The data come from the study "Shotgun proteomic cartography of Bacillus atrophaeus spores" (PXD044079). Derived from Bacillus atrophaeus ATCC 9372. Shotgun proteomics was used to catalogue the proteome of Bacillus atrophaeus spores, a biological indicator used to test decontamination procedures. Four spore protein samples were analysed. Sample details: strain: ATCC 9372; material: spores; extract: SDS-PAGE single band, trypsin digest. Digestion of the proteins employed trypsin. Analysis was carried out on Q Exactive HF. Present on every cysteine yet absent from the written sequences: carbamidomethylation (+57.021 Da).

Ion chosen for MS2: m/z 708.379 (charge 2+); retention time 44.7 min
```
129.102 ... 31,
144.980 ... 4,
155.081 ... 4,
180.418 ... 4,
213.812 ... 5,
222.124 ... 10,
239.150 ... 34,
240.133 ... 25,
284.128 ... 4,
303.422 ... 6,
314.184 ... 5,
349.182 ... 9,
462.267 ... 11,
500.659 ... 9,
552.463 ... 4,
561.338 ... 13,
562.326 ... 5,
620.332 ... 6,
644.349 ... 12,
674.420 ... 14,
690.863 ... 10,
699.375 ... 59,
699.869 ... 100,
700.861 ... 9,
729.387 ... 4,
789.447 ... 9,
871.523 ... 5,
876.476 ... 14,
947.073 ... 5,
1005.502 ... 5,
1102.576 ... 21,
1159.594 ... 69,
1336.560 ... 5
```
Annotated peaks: y3 (349.182); y4 (462.267); y5 (561.338); y6 (674.420); y7 (789.447); y8 (876.476); y10 (1102.576); y11 (1159.594); y12++ (644.349); b3 (314.184); b2-H2O (239.150); b2-NH3 (240.133); p-H2O++ (699.375); p-NH3++ (699.869); internal GP (155.081)
Proposed sequence: QKGPESDIVLSSR
Match confidence: 99%
Close rivals: none close
Matched intensity: 75% | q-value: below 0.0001 | Source protein: Protein-arginine kinase (mcsB, A0ABM5M3K4) | Residues: 17-29 | Measured neutral mass: 1414.743 Da | Order not shown by the fragments: P4-E5, S11-R13